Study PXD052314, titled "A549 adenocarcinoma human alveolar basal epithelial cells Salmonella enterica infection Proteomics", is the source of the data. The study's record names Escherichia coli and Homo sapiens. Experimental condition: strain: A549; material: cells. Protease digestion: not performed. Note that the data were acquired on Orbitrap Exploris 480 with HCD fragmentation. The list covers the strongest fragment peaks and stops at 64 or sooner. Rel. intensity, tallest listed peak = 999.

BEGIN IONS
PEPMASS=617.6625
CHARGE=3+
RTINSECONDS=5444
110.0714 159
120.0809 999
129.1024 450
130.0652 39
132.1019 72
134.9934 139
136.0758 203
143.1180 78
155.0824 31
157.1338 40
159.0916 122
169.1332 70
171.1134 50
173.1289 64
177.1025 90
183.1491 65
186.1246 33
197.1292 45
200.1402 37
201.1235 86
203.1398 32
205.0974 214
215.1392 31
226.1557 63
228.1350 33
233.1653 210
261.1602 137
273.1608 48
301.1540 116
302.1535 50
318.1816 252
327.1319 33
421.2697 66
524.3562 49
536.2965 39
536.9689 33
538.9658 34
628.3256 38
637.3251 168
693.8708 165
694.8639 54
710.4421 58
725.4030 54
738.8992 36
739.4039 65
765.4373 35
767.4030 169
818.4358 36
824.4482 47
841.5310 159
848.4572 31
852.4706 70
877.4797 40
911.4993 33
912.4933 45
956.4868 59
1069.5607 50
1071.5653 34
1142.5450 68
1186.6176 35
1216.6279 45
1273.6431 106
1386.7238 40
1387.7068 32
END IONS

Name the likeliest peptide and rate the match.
{"FGLFLSDDDPKKGIWL": "almost certain, 99%"}

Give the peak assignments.
y1 (132.1019), y7 (841.5310), y7 2+ (421.2697), y9 2+ (536.2965), y10 (1186.6176), y11 (1273.6431), y11 2+ (637.3251), y12 (1386.7238), y12 2+ (693.8708), b2 (205.0974), b3 (318.1816), b14 2+ (767.4030), y11-H2O 2+ (628.3256), a2 (177.1025), int GL-CO (143.1180), int GL (171.1134), int LS-CO (173.1289), int KG (186.1246), int LS (201.1235), int PK (226.1557), int LF-CO (233.1653), int LF (261.1602), int PKKGI (524.3562), immonium F (120.0809), immonium W (159.0916)

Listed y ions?
y1, y7, y9, y10, y11 and y12.

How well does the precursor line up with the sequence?
m/z (calc) = 617.6611; error = +2.3 ppm.